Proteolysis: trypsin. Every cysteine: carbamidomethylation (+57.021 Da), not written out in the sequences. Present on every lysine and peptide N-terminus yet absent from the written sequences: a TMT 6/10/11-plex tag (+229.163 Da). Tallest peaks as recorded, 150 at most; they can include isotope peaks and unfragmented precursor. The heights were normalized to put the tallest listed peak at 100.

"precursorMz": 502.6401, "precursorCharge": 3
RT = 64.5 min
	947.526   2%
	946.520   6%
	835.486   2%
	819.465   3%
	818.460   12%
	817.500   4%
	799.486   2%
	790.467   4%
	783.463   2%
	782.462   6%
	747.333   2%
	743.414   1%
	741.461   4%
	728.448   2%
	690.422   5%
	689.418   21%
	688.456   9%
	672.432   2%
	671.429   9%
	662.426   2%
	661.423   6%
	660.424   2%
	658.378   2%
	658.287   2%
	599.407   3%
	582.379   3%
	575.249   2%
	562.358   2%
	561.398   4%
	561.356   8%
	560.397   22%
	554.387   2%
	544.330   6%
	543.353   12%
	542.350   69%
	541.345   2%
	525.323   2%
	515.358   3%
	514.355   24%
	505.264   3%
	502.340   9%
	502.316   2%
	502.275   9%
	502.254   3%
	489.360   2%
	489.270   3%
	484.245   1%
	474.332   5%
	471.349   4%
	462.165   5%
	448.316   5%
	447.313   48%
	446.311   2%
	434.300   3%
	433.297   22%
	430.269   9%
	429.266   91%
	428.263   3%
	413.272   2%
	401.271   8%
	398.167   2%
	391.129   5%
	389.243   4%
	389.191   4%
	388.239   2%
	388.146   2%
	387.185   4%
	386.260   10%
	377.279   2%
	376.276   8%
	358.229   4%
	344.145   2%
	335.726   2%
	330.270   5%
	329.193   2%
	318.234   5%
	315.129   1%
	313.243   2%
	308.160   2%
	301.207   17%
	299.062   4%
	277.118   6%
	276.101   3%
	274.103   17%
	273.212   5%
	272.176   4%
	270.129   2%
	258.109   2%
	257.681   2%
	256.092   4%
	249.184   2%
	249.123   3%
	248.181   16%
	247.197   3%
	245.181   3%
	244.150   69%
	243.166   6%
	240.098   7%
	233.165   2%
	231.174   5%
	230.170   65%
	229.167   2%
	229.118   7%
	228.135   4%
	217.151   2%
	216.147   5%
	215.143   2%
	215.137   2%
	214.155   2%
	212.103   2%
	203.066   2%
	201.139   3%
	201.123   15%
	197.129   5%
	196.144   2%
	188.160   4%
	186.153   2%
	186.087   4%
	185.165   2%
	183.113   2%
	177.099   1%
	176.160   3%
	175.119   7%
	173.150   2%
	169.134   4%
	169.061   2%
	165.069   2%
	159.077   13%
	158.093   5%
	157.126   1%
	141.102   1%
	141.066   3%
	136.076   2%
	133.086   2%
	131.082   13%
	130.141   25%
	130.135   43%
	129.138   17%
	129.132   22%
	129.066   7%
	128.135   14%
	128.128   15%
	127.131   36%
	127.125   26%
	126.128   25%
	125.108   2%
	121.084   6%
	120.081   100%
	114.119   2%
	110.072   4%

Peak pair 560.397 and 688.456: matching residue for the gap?
Between the peaks lies a gap of 128.059, matching glutamine (Q), for which the residue mass is 128.059.

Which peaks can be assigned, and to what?
120.081 -> Imm-F, 121.084 -> Imm-F M+1, 126.128 -> tag reporter, 127.125 -> tag reporter, 127.131 -> tag reporter, 128.128 -> tag reporter, 128.135 -> tag reporter, 129.132 -> tag reporter, 129.138 -> tag reporter, 130.135 -> tag reporter, 130.141 -> tag reporter, 230.170 -> intact tag, 231.174 -> intact tag M+1, 240.098 -> int EQ-H2O, 249.123 -> int FE-CO, 258.109 -> int EQ, 273.212 -> a1, 277.118 -> int FE, 301.207 -> b1, 401.271 -> a2, 429.266 -> b2, 430.269 -> b2 M+1, 447.313 -> y2, 448.316 -> y2 M+1, 471.349 -> int LK, 514.355 -> a3, 515.358 -> a3 M+1, 525.323 -> b3-NH3, 542.350 -> b3, 543.353 -> b3 M+1, 560.397 -> y3, 561.398 -> y3 M+1, 599.407 -> int QLK, 661.423 -> a4, 662.426 -> a4 M+1, 671.429 -> y4-NH3, 672.432 -> y4-NH3 M+1, 688.456 -> y4, 689.418 -> b4, 690.422 -> b4 M+1, 728.448 -> int EQLK, 790.467 -> a5, 799.486 -> y5-H2O, 817.500 -> y5, 818.460 -> b5, 819.465 -> b5 M+1, 946.520 -> b6, 947.526 -> b6 M+1

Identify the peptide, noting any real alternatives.
AQIFEQLKA, 99%

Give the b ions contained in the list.
b1, b2, b3, b4, b5 and b6.

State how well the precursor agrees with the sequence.
Calc. m/z 502.6412, error -2.3 ppm.

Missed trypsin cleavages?
1: after K8.